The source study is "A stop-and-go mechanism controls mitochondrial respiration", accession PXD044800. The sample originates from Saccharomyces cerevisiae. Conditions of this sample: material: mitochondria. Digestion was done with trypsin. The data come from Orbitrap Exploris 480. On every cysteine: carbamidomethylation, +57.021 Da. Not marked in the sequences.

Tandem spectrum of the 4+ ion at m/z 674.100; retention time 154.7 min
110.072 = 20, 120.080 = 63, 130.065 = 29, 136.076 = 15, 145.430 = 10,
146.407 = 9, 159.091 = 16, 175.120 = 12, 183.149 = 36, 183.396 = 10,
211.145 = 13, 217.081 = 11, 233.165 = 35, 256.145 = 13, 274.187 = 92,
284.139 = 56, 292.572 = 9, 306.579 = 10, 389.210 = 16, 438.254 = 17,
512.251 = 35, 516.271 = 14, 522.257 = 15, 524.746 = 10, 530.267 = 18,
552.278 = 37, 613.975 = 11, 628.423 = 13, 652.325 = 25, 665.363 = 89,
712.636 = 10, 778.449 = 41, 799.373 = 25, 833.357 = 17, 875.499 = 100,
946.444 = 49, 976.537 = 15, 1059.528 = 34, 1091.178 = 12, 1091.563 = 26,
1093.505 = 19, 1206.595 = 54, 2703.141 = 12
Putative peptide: IFNEGTHFIFPWLDTPIIYDVR, secure, 99%
Molecular formula: C131H185N29O33 | Calculated monoisotopic mass: 2692.3690 Da | Cleavages seen: 14 of 21 | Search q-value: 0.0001
Assigned peaks: 110.072 is immonium H | 120.080 is immonium F | 136.076 is immonium Y | 159.091 is immonium W | 175.120 is y1 | 183.149 is internal-PI-CO | 211.145 is internal-PI | 217.081 is internal-DT | 233.165 is a2 | 256.145 is internal-PW-CO | 274.187 is y2 | 284.139 is internal-PW | 389.210 is y3 | 438.254 is y7²⁺ | 512.251 is internal-PWLD | 530.267 is b9²⁺ | 552.278 is y4 | 652.325 is b11²⁺ | 665.363 is y5 | 778.449 is y6 | 799.373 is b7 | 875.499 is y7 | 946.444 is b8 | 976.537 is y8 | 1059.528 is b9 | 1091.563 is y9 | 1206.595 is b10